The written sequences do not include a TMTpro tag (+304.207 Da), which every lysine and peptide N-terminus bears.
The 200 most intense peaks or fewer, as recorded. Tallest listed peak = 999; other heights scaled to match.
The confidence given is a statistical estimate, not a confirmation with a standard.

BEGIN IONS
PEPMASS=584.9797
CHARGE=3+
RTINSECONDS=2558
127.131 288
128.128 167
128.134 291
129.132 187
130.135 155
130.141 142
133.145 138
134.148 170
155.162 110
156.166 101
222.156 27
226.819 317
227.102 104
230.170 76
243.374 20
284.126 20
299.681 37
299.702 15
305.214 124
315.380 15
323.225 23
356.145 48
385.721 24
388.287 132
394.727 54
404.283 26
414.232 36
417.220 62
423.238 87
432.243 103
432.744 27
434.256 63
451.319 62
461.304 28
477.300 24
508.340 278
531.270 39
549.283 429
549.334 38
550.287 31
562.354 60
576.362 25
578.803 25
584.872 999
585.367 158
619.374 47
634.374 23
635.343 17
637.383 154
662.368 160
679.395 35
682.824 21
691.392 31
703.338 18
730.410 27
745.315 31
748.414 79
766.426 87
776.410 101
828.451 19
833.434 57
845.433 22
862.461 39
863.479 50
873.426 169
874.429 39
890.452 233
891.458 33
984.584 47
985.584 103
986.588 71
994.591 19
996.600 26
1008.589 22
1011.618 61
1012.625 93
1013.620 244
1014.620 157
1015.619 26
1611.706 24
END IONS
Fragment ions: 508.340 -> y2 +KG, 637.383 -> y3 +E, 766.426 -> y4 +E, 863.479 -> y5 +P, 432.243 -> y5²⁺, 434.256 -> b1 +E, 549.283 -> b2 +D, 662.368 -> b3 +I, 776.410 -> b4 +N, 833.434 -> b5 +G, 890.452 -> b6 +G, 619.374 -> y3-H2O, 748.414 -> y4-H2O, 423.238 -> y5-H2O²⁺, 531.270 -> b2-H2O, 873.426 -> b6-NH3, 634.374 -> a3, 862.461 -> a6, 227.102 -> internal PE, 284.126 -> internal GPE, 356.145 -> internal PEE, 562.354 -> internal EK, 691.392 -> internal EEK, 305.214 -> intact tag, 127.131 -> reporter ion, 128.128 -> reporter ion, 128.134 -> reporter ion, 129.132 -> reporter ion, 130.135 -> reporter ion, 130.141 -> reporter ion, 133.145 -> reporter ion, 134.148 -> reporter ion, 432.744 -> y5²⁺+i, 550.287 -> b2+i, 874.429 -> b6-NH3+i, 891.458 -> b6+i
Best hit: EDINGGPEEKG [confident]
Chemical formula: C62[13C]14H123N15[15N]4O27
Calculated mass: 1751.9187 Da
Matched intensity: 55%
Backbone bonds with an ion: 9 of 10
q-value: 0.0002
From protein: DNA-binding protein HU (Bd0711, Q6MPX7)
Residues: 87-97
Observed mass: 1751.917 Da
Order not shown by the fragments: K10-G11

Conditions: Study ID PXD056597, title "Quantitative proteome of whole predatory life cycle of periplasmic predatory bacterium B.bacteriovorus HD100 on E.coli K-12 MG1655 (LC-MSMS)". The sample under study is from Bdellovibrio bacteriovorus HD100. Recorded for this sample: strain: HD100 and K-12 MG1655; material: cell pellet; genotype: wild type; medium: Ca/HEPES buffer. Digestion protease: trypsin. MS/MS acquired on Orbitrap Fusion Lumos.